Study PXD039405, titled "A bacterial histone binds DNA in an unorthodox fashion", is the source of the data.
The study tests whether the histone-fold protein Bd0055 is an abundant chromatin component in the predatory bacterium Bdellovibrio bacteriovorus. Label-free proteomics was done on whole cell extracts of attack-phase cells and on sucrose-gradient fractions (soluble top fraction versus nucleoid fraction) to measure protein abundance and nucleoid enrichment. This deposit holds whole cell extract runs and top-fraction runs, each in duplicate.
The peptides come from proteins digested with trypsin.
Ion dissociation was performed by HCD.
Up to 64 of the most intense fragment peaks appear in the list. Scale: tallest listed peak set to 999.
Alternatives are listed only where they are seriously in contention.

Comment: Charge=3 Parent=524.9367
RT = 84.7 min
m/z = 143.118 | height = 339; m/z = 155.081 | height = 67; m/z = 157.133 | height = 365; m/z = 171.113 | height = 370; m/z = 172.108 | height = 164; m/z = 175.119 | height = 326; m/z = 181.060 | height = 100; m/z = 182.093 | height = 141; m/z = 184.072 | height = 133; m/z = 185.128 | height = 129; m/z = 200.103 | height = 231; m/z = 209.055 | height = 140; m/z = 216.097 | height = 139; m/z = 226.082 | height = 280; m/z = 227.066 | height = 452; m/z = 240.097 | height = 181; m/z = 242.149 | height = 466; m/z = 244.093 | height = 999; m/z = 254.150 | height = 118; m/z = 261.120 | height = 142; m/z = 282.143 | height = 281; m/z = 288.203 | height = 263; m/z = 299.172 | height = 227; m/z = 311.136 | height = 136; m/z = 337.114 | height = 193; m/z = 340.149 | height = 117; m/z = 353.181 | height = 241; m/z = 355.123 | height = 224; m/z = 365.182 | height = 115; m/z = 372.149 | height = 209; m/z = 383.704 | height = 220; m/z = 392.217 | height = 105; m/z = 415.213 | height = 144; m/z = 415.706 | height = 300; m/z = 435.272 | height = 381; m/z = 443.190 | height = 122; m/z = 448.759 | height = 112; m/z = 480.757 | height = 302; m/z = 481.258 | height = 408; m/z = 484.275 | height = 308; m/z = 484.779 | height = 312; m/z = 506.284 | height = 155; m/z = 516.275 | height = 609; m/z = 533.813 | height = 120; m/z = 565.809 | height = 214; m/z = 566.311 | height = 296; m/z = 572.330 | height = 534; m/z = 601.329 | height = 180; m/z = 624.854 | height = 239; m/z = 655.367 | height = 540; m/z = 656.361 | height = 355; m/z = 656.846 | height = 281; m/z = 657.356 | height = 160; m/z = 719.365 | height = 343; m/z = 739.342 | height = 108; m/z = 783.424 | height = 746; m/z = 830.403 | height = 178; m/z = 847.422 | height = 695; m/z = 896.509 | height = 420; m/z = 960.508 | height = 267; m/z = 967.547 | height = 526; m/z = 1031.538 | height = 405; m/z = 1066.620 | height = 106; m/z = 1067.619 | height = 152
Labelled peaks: 143.118 int AV-CO, 157.133 int AI-CO, 171.113 int AV, 172.108 int QA-CO, 175.119 y1, 185.128 int AI, 200.103 int QA, 216.097 a2, 226.082 b2-H2O, 227.066 b2-NH3, 242.149 int IQ, 244.093 b2, 288.203 y2, 299.172 int QAV, 355.123 b3-NH3, 372.149 b3, 415.706 y6-NH3 2+, 435.272 y3, 443.190 b4, 448.759 y7-CH4SO 2+, 480.757 y7 2+, 484.275 y8-CH4SO 2+, 484.779 y8-CH4SO 2+ iso1, 516.275 y8 2+, 533.813 y9-CH4SO 2+, 565.809 y9 2+, 566.311 y9 2+ iso1, 572.330 y4, 601.329 y10 2+, 655.367 y5-CH4SO, 656.846 y11-NH3 2+, 719.365 y5, 783.424 y6-CH4SO, 830.403 y6-NH3, 847.422 y6, 896.509 y7-CH4SO, 960.508 y7, 967.547 y8-CH4SO, 1031.538 y8, 1066.620 y9-CH4SO
Leading candidate: DQQAVAIQM(ox)HFLR [99%]
Mods: oxidation on M9
Formula: C68H109N21O20S
Calculated mass: 1571.7878 Da
Matched intensity: 76%
Cleavages seen: 11 of 12
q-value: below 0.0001
Taxon: Bdellovibrio bacteriovorus